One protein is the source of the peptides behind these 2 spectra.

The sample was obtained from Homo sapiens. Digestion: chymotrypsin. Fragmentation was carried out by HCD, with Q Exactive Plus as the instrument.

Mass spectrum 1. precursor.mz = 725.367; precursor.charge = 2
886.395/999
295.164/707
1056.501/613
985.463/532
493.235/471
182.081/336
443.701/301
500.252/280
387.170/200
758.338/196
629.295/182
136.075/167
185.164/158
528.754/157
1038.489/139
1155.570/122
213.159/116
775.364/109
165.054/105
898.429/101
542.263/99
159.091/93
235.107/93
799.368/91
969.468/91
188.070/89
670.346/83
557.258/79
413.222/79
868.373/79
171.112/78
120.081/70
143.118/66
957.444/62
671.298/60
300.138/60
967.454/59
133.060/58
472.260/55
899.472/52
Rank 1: SPMAIEEQVAVIY
Confidence: near certain, 98%
Annotated peaks:
  182.081 y1 +Y
  295.164 y2 +I
  387.170 b4
  500.252 b5 +I
  629.295 b6 +E
  758.338 b7 +E
  886.395 b8 +Q
  985.463 b9 +V
  1056.501 b10 +A
  1155.570 b11 +V
  967.454 b9-H2O
  1038.489 b10-H2O
  472.260 a5
  143.118 VA-CO internal
  171.112 VA internal
  185.164 VI-CO internal
  213.159 VI internal
  300.138 PMA internal
  413.222 PMAI internal
  542.263 PMAIE internal
  136.075 imm Y

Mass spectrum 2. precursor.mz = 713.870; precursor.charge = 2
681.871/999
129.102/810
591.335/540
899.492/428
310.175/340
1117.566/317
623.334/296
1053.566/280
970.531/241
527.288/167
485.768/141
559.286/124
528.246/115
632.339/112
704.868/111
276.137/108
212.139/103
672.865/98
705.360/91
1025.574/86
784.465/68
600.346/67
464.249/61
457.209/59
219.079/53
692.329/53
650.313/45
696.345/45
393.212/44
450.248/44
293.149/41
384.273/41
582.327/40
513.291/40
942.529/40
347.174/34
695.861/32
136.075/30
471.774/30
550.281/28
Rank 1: VKRLTDADAM[Oxidation]KY
Confidence: near certain, 98%
Annotated peaks:
  310.175 y2 +KY
  457.209 y3 +M[Oxidation]
  528.246 y4 +A
  384.273 b3 +VKR
  784.465 b7
  899.492 b8 +D
  450.248 b8++
  970.531 b9 +A
  485.768 b9++
  1117.566 b10 +M[Oxidation]
  559.286 b10++
  623.334 b11++ +K
  293.149 y2-NH3
  393.212 y3-CH4SO
  464.249 y4-CH4SO
  650.313 y6-CH4SO
  1053.566 b10-CH4SO
  550.281 b10-H2O++
  942.529 a9
  681.871 prec-CH4SO++
  704.868 prec-H2O++
  705.360 prec-NH3++
  347.174 AM[Oxidation]K internal
  136.075 imm Y

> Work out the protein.
ATP synthase F(1) complex subunit alpha, mitochondrial (ATP5F1A, P25705).

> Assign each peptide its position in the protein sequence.
VKRLTDADAMKY (260-271), SPMAIEEQVAVIY (477-489).

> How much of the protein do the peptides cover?
25 of 553 amino acid residues (5%).